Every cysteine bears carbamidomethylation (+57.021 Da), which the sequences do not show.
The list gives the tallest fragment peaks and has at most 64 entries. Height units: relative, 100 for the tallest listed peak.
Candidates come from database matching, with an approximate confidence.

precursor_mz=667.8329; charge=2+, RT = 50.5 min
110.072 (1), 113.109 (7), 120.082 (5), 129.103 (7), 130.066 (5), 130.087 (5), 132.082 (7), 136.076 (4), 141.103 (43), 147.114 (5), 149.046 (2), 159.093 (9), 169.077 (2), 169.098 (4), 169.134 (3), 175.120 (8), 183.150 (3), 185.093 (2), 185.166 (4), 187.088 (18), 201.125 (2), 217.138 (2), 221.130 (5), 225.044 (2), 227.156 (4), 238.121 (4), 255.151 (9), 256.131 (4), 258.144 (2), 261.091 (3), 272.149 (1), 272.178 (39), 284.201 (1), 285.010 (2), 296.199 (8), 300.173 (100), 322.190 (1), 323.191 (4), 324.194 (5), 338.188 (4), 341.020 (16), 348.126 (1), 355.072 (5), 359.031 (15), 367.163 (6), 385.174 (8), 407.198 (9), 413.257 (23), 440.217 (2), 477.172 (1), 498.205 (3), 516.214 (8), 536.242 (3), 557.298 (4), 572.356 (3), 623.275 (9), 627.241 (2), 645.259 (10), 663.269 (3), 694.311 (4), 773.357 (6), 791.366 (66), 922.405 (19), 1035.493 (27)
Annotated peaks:
- 129.103: y1-H2O
- 130.087: y1-NH3
- 141.103: internal PA-CO
- 147.114: y1
- 159.093: W immonium
- 169.098: internal PA
- 238.121: internal PAS-H2O
- 256.131: internal PAS
- 258.144: y2-H2O
- 261.091: internal EM
- 272.178: a2
- 300.173: b2
- 348.126: internal SEM
- 385.174: internal PASE
- 407.198: y3
- 413.257: b3
- 516.214: internal PASEM
- 536.242: y4
- 623.275: y5
- 645.259: internal PASEME
- 694.311: y6
- 773.357: y7-H2O
- 791.366: y7
- 922.405: y8
- 1035.493: y9
Proposed peptide: IWLMPASEMEK
P(correct): 0.99
PTMs: none; Elemental formula: C60H95N13O17S2; Calculated monoisotopic mass: 1333.6410 Da; Share of listed intensity explained: 70%; Bond coverage: 8 of 10; Protein: DNA replication ATP-dependent helicase/nuclease DNA2 (DNA2, P51530); Position in protein: 464-474; Species: Homo sapiens; Observed mass: 1333.651 Da

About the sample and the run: Species: Homo sapiens. Fragmentation used: HCD.